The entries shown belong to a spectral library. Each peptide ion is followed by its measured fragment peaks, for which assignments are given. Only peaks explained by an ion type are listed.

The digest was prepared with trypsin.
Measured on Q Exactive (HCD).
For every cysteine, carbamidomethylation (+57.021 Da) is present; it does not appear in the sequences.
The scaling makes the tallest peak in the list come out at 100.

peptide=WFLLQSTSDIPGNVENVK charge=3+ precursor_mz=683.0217
147.113	8	y1
155.082	6	PG internal
159.092	7	imm(W)
171.077	4	ST-18 internal
189.088	4	ST internal
198.088	3	QS-18 internal
199.181	3	LL-28 internal
201.124	5	DI-28 internal
216.099	5	QS internal
227.176	3	LL internal
229.119	3	DI internal
242.150	5	LQ internal
246.182	4	y2
261.161	4	FL internal
269.125	11	PGN internal
306.162	13	a2
334.157	19	b2
360.225	6	y3
368.195	7	PGNV internal
391.147	6	STSD internal
417.201	2	TSDI internal
420.217	5	y8-17(2+)
428.731	46	y8(2+)
447.242	17	b3
471.257	3	y4-18
489.271	11	y4
497.236	8	PGNVE internal
502.305	3	FLLQ internal
532.332	3	a4
560.326	5	b4
588.334	5	y5
611.277	10	PGNVEN internal
688.383	8	b5
702.379	9	y6
742.370	4	y7-17
759.403	26	y7
839.425	8	y8-17
856.455	100	y8
1060.509	4	b9-18
1078.521	10	b9
Certainty: 0.99

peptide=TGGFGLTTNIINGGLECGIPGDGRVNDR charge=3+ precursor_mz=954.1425
216.099	39	b3
228.135	8	NI internal
262.119	9	GGF internal
272.163	6	GLT internal
319.144	6	GGFG internal
358.693	18	y6(2+)
392.193	8	a5
402.178	28	b5-18
420.188	9	b5
493.246	44	y9(2+)
505.277	15	a6
515.261	29	b6-18
533.273	16	b6
578.298	6	y11(2+)
616.308	10	b7-18
634.313	6	b7
658.317	15	y12(2+)
698.375	24	y6-18
699.361	15	y6-17
716.384	43	y6
814.382	7	y7-17
836.398	30	y16(2+)
893.422	36	y17(2+)
941.448	7	y18-17(2+)
948.459	7	precursor-17(3+)
949.967	76	y18(2+)
968.454	21	y9-17
985.488	9	y9
998.000	8	y19-17(2+)
1006.508	30	y19(2+)
1063.526	40	y20(2+)
1105.545	14	y21-17(2+)
1114.051	47	y21(2+)
1114.557	74	y21(2+) 13C
1137.568	6	y11-18
1155.576	6	y11
1156.066	19	y22-17(2+)
1164.577	100	y22(2+)
1221.125	14	y23(2+)
1221.625	29	y23(2+) 13C
1241.122	7	y24-17(2+)
1249.642	40	y24(2+)
1298.616	8	y12-17
Certainty: 0.99